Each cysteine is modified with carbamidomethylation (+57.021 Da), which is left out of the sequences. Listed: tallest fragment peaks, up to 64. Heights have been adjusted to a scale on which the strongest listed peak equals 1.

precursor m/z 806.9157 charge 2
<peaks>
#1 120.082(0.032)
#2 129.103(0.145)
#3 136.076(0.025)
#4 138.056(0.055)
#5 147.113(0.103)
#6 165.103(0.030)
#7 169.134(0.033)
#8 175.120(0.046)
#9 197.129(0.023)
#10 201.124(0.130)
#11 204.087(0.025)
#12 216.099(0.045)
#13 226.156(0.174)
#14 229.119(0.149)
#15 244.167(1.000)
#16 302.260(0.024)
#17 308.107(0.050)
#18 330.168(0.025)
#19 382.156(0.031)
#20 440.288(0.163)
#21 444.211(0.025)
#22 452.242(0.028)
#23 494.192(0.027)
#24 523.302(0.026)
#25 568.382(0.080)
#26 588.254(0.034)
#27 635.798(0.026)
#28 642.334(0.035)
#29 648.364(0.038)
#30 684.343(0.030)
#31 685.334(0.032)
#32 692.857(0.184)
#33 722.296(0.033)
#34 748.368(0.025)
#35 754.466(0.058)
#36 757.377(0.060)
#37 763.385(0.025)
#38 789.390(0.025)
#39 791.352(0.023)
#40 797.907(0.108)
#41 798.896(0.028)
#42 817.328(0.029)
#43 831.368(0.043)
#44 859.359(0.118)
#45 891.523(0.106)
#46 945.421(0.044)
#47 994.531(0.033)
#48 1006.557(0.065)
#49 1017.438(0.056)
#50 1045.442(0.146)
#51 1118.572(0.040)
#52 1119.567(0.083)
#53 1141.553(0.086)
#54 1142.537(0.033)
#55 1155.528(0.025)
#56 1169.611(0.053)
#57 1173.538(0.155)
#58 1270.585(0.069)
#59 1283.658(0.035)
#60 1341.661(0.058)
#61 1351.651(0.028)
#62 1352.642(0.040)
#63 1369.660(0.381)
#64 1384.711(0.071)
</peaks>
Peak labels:
m/z 147.113: y1 +K
m/z 244.167: y2 +P
m/z 440.288: y4 +PV
m/z 568.382: y5 +K
m/z 754.466: y6 +W
m/z 891.523: y7 +H
m/z 1006.557: y8 +D
m/z 1169.611: y9 +Y
m/z 1283.658: y10 +N
m/z 642.334: y10++
m/z 1384.711: y11 +T
m/z 692.857: y11++
m/z 757.377: y12++ +E
m/z 229.119: b2 +VE
m/z 330.168: b3 +T
m/z 444.211: b4 +N
m/z 722.296: b6 +YD
m/z 859.359: b7 +H
m/z 1045.442: b8 +W
m/z 1173.538: b9 +K
m/z 1270.585: b10 +P
m/z 635.798: b10++
m/z 1369.660: b11 +V
m/z 685.334: b11++
m/z 129.103: y1-H2O
m/z 226.156: y2-H2O
m/z 684.343: y11-NH3++
m/z 748.368: y12-H2O++
m/z 1155.528: b9-H2O
m/z 1351.651: b11-H2O
m/z 1352.642: b11-NH3
m/z 201.124: a2
m/z 831.368: a7
m/z 1341.661: a11
m/z 797.907: precursor-H2O++
m/z 169.134: int PV-CO
m/z 197.129: int PV
m/z 216.099: int TN
m/z 452.242: int HWK
m/z 494.192: int TNYD
m/z 136.076: immonium Y
Candidate: VETNYDHWKPVPK (prob. 99%)
PTMs: none
Chemical formula: C75H109N19O21
Calculated mass: 1611.8045 Da
Error: +7.6 ppm
Intensity explained: 82%
Cleavages seen: 12 of 12
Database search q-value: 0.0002
Protein match: N-acylethanolamine-hydrolyzing acid amidase (NAAA, F7ABU3)
Order not shown by the fragments: none

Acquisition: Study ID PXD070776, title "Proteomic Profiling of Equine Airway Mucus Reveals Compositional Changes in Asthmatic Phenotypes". Species sampled: Equus caballus. The study asks how the protein composition of airway mucus changes in equine asthma. Mucus was isolated from bronchoalveolar lavage fluid of healthy horses and of horses with mild to moderate or severe asthma, mostly in technical triplicate, and quantified by label-free proteomics. Recorded for this sample: material: airway mucus from bronchoalveolar lavage fluid; extract: Alcian Blue precipitated mucus pellet, FASP tryptic digest. Proteolysis: trypsin. Instrument used: Q Exactive HF. Fragmentation used: HCD.